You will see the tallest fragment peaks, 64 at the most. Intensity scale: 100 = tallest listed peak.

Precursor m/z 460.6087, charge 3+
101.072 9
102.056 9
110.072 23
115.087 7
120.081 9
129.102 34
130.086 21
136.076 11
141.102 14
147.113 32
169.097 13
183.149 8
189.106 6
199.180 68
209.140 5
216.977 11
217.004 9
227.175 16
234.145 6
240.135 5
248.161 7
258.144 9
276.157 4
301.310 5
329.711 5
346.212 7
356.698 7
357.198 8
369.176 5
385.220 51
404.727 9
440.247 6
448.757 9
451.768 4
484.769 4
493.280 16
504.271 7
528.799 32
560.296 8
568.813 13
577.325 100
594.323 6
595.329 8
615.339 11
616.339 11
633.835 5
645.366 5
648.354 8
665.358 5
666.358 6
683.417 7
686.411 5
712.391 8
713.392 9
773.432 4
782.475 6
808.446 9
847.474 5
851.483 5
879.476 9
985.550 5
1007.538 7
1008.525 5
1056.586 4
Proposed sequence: LLPAQNRLQAQK
How sure: probable, 90%
Formula: C60H106N20O17
Theoretical neutral mass: 1378.8045 Da
Precursor mass error: -0.2 ppm
Matched intensity: 57%
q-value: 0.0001
Protein: Adenomatous polyposis coli protein (Apc, Q61315)
Residues: 1615-1626
Species: Mus musculus
Peak labels: y1 (147.11), y3 (346.21), y8 (985.55), y8(2+) (493.28), y9 (1056.59), y9(2+) (528.80), y10(2+) (577.33), y10(3+) (385.22), b2 (227.18), y1-H2O (129.10), y1-NH3 (130.09), y2-NH3 (258.14), y8-NH3(2+) (484.77), y10-NH3(2+) (568.81), a2 (199.18), internal-PA-CO (141.10), internal-PA (169.10), imm. Q (101.07)
Apparently also in the isolation window: KPPAAEAPPLEEK, 3+, precursor 459.59. Ions: y2 (276.16), b6 (594.32), y5 (615.34), b7 (665.36), y6 (712.39)

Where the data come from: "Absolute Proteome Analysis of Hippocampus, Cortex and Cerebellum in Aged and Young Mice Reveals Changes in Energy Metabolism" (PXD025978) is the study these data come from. The sample under study is from Mus musculus. The protein sample was treated with trypsin for digestion. The spectra come from Q Exactive HF, and fragmentation was by HCD.